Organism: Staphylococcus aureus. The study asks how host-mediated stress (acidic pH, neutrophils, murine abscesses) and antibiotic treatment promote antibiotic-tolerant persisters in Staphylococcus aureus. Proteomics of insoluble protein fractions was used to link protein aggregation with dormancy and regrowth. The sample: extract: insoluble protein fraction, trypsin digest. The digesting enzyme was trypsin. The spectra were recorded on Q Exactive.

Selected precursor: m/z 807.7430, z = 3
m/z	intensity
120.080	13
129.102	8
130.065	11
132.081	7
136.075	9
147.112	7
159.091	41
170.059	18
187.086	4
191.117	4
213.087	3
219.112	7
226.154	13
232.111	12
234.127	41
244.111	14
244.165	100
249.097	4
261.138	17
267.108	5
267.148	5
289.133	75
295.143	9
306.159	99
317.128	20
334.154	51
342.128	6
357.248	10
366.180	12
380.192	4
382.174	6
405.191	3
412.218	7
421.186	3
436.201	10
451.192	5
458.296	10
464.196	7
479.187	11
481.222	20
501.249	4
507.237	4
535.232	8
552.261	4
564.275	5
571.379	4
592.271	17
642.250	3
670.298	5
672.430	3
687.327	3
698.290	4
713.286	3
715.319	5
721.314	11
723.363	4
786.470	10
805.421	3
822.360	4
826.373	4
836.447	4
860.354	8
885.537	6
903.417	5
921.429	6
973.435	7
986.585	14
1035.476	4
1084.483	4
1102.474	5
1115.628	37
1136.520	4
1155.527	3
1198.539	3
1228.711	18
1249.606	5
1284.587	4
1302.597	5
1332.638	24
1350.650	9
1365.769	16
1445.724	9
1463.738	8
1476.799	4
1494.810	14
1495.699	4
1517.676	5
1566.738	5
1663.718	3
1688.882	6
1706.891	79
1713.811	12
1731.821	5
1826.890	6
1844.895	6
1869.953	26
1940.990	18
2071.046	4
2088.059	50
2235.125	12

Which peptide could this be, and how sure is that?
WFFAYPDEHIETVNTLTIPK (0.99)

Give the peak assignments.
147.112 (y1) | 244.165 (y2) | 357.248 (y3) | 458.296 (y4) | 571.379 (y5) | 672.430 (y6) | 786.470 (y7) | 885.537 (y8) | 986.585 (y9) | 1115.628 (y10) | 1228.711 (y11) | 1365.769 (y12) | 1494.810 (y13) | 805.421 (y14²⁺) | 1706.891 (y15) | 1869.953 (y16) | 1940.990 (y17) | 2088.059 (y18) | 2235.125 (y19) | 334.154 (b2) | 481.222 (b3) | 552.261 (b4) | 715.319 (b5) | 129.102 (y1-H2O) | 226.154 (y2-H2O) | 1476.799 (y13-H2O) | 1688.882 (y15-H2O) | 2071.046 (y18-NH3) | 306.159 (a2) | 687.327 (a5) | 191.117 (internal FA-CO) | 213.087 (internal PD) | 219.112 (internal FA) | 249.097 (internal EH-H2O) | 267.108 (internal EH) | 267.148 (internal FF-CO) | 295.143 (internal FF) | 342.128 (internal PDE) | 366.180 (internal FFA) | 380.192 (internal EHI) | 382.174 (internal FAY) | 479.187 (internal PDEH) | 592.271 (internal PDEHI) | 721.314 (internal PDEHIE) | 120.080 (imm. F) | 136.075 (imm. Y) | 159.091 (imm. W)